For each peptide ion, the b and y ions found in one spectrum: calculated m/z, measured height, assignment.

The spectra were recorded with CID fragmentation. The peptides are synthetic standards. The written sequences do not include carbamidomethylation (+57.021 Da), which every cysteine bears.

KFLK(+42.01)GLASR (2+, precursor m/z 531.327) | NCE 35
(175.119,4) [y1]
(262.151,5) [y2]
(276.171,6) [b2]
(333.188,11) [y3]
(337.203,2) [y6(2+)]
(389.255,7) [b3]
(393.745,5) [y7(2+)]
(400.755,3) [b7(2+)]
(444.271,5) [b8(2+)]
(446.272,16) [y4]
(467.279,27) [y8(2+)]
(503.294,100) [y5]
(559.360,17) [b4]
(616.382,3) [b5]
(673.399,35) [y6]
(729.466,8) [b6]
(786.483,61) [y7]
(800.503,14) [b7]
(887.535,4) [b8]
(933.552,83) [y8]

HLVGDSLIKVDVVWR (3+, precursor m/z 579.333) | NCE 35
(251.150,20) [b2]
(350.219,3) [b3]
(361.198,3) [y2]
(451.266,14) [y7(2+)]
(460.267,4) [y3]
(507.808,4) [y8(2+)]
(522.267,16) [b5]
(531.819,8) [b10(2+)]
(559.335,12) [y4]
(564.350,2) [y9(2+)]
(589.332,3) [b11(2+)]
(607.866,31) [y10(2+)]
(609.299,7) [b6]
(638.867,1) [b12(2+)]
(674.362,21) [y5]
(688.401,4) [b13(2+)]
(693.891,20) [y12(2+)]
(722.383,12) [b7]
(743.425,100) [y13(2+)]
(773.430,31) [y6]
(799.967,40) [y14(2+)]
(835.467,24) [b8]
(901.525,12) [y7]
(963.562,3) [b9]
(1014.609,2) [y8]

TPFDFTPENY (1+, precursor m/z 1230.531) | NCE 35
(346.176,2) [b3]
(425.167,2) [y3]
(461.203,10) [b4]
(522.219,75) [y4]
(608.271,21) [b5]
(623.267,34) [y5]
(709.319,100) [b6]
(770.336,10) [y6]
(806.372,3) [b7]
(885.362,5) [y7]
(935.415,23) [b8]
(1032.431,34) [y8]
(1049.457,45) [b9]
(1129.484,6) [y9]

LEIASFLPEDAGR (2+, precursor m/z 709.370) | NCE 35
(232.140,1) [y2]
(243.134,7) [b2]
(303.178,2) [y3]
(356.218,6) [b3]
(418.204,3) [y4]
(427.255,7) [b4]
(496.246,4) [y9(2+)]
(514.287,7) [b5]
(531.764,9) [y10(2+)]
(547.247,3) [y5]
(588.306,22) [y11(2+)]
(644.300,100) [y6]
(652.828,2) [y12(2+)]
(661.356,27) [b6]
(757.384,47) [y7]
(774.440,36) [b7]
(871.492,2) [b8]
(904.452,24) [y8]
(991.484,26) [y9]
(1000.535,3) [b9]
(1062.521,13) [y10]
(1115.562,4) [b10]
(1175.605,9) [y11]
(1186.599,1) [b11]
(1243.620,1) [b12]

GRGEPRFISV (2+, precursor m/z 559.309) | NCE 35
(205.118,4) [y2]
(271.151,4) [b3]
(318.202,4) [y3]
(327.178,16) [b6(2+)]
(400.194,84) [b4]
(400.712,16) [b7(2+)]
(424.237,5) [y7(2+)]
(457.254,7) [b8(2+)]
(465.271,4) [y4]
(497.247,4) [b5]
(500.770,44) [b9(2+)]
(530.799,7) [y9(2+)]
(718.425,100) [y6]
(904.489,5) [y8]

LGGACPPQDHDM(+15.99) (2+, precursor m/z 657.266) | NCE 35
(228.134,2) [b3]
(299.171,5) [b4]
(418.139,3) [y3]
(428.169,3) [y7(2+)]
(459.202,26) [b5]
(508.184,16) [y8(2+)]
(533.166,3) [y4]
(556.255,3) [b6]
(572.213,5) [y10(2+)]
(574.743,3) [b11(2+)]
(600.724,5) [y11(2+)]
(758.277,7) [y6]
(781.366,2) [b8]
(855.330,100) [y7]
(896.393,2) [b9]
(1015.361,10) [y8]
(1033.452,2) [b10]
(1148.479,1) [b11]

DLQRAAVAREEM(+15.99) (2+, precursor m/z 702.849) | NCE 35
(491.283,12) [b9(2+)]
(513.278,6) [b4]
(555.804,18) [b10(2+)]
(620.326,35) [b11(2+)]
(645.335,100) [y11(2+)]
(754.421,12) [b7]
(825.458,6) [b8]
(892.419,12) [y8]

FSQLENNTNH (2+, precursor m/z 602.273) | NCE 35
(235.108,8) [b2]
(270.120,9) [y2]
(300.130,3) [y5(2+)]
(363.166,27) [b3]
(364.652,8) [y6(2+)]
(371.167,23) [y3]
(421.194,5) [y7(2+)]
(476.250,100) [b4]
(485.210,73) [y4]
(528.739,30) [y9(2+)]
(719.336,6) [b6]
(728.296,92) [y6]
(833.379,6) [b7]
(841.380,72) [y7]
(934.427,4) [b8]
(969.438,11) [y8]
(1048.469,4) [b9]
(1056.470,4) [y9]